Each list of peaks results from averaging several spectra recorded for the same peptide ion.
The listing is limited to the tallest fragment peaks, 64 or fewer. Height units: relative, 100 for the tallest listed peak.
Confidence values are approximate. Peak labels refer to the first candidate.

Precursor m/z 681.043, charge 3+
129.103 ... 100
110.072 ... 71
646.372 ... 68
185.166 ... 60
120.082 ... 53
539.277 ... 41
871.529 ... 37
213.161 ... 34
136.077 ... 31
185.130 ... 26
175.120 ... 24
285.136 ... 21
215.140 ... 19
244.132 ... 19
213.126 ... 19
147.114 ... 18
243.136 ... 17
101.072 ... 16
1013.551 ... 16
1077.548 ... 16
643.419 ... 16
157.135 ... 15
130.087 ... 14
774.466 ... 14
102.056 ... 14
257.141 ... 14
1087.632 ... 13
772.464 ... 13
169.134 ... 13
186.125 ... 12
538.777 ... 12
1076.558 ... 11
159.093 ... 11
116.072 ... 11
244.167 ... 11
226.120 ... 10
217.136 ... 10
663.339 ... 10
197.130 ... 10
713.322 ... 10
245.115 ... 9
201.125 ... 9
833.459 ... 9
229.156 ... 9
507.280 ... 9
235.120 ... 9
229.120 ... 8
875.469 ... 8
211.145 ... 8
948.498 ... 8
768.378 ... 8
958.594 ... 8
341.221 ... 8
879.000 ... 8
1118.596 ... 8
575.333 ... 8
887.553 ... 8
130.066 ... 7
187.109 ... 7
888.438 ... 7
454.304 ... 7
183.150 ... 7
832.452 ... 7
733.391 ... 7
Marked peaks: y1 +R = 175.12, y6 = 646.37, y7 +K = 774.47, y8 +L = 887.55, y9 +A = 958.59, y10 +E = 1087.63, y15++ = 879.00, b2 +HF = 285.14, b5 +NWQ = 713.32, a2 = 257.14, imm. Q = 101.07, imm. E = 102.06, imm. H = 110.07, imm. F = 120.08, imm. W = 159.09
Match: HFNWQKIEALKPFGGIR - firm, 99%
Modifications: none | Chemical formula: C97H145N27O22 | Share of listed intensity explained: 31% | Bond coverage: 8 of 16 | Protein match: Xaa-Pro dipeptidase (pepQ, P21165) | Protein positions: 405-421 | Order taken from the database: H1-F2, N3-Q5, K6-I7, P12-I16

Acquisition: Sample source (organism): Escherichia coli. Fragmented using HCD.